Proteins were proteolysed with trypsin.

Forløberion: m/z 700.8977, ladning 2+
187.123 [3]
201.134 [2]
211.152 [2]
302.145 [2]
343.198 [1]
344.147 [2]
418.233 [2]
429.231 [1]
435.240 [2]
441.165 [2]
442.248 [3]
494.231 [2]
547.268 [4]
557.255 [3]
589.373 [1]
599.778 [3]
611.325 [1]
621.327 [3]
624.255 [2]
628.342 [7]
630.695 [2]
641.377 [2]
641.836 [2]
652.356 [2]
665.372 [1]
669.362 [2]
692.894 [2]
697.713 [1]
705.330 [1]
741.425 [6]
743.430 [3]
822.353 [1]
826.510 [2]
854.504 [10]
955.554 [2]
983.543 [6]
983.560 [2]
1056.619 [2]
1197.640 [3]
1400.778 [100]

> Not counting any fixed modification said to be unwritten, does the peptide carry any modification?
The answer is no.

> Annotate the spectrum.
y4 418.23
y5 +E 547.27
b4 442.25
b6 +SV 628.34
b7 +L 741.43
b8 +L 854.50
b9 +E 983.56
b11 +VD 1197.64
b6-NH3 611.33
a8 826.51
a9 955.55
parent 1400.78

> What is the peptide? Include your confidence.
IRGDSVLLEVDGK
Probability: 0.99
Close rivals: none close

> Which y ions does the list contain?
y4 and y5.

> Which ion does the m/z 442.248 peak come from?
m/z 442.248 represents b4, namely the first 4 residues (IRGD), charge 1+.

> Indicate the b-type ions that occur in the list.
b4, b6, b7, b8, b9 and b11.